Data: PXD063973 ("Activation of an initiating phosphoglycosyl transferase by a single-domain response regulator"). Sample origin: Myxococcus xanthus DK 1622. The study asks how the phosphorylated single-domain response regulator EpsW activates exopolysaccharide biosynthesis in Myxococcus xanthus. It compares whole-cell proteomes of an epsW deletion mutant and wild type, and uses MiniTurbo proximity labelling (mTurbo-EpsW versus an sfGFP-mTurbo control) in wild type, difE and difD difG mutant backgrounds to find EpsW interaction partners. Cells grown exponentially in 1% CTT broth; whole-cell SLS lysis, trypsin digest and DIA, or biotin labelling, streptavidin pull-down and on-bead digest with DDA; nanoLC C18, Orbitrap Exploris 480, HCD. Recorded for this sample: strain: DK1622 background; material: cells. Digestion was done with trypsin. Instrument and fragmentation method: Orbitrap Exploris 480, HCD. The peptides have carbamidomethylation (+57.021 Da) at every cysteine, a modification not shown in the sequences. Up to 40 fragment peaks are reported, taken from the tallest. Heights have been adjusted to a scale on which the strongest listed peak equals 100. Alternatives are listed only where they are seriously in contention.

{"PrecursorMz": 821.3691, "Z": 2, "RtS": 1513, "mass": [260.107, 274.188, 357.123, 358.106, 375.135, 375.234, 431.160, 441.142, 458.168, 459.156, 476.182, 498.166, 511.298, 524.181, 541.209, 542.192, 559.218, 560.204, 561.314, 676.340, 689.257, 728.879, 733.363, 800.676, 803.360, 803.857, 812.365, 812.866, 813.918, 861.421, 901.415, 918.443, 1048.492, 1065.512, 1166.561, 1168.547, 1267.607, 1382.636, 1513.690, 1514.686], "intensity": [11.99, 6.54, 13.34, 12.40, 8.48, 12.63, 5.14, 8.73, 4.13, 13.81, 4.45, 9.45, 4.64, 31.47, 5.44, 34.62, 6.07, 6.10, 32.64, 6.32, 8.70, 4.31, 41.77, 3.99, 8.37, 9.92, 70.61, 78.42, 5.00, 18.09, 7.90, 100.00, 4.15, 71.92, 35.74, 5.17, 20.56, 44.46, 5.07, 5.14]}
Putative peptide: QMDTTFGQGDWTVR - almost certain
Modified residues: none
Formula: C70H104N20O24S
Explained intensity: 80%
Cleavages seen: 11 of 13
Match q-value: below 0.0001
From protein: Class II aldolase/adducin domain protein (MXAN_6732, Q1CXM4)
Location: 19-32
Species: Myxococcus xanthus
Peak annotations:
* 260.107 = b2
* 274.188 = y2
* 357.123 = b3-H2O
* 358.106 = b3-NH3
* 375.135 = b3
* 375.234 = y3
* 458.168 = b4-H2O
* 459.156 = b4-NH3
* 476.182 = b4
* 559.218 = b5-H2O
* 560.204 = b5-NH3
* 561.314 = y4
* 676.340 = y5
* 733.363 = y6
* 812.365 = parent-H2O++
* 812.866 = parent-H2O++ isotope
* 861.421 = y7
* 901.415 = y8-NH3
* 918.443 = y8
* 1048.492 = y9-NH3
* 1065.512 = y9
* 1166.561 = y10
* 1267.607 = y11
* 1382.636 = y12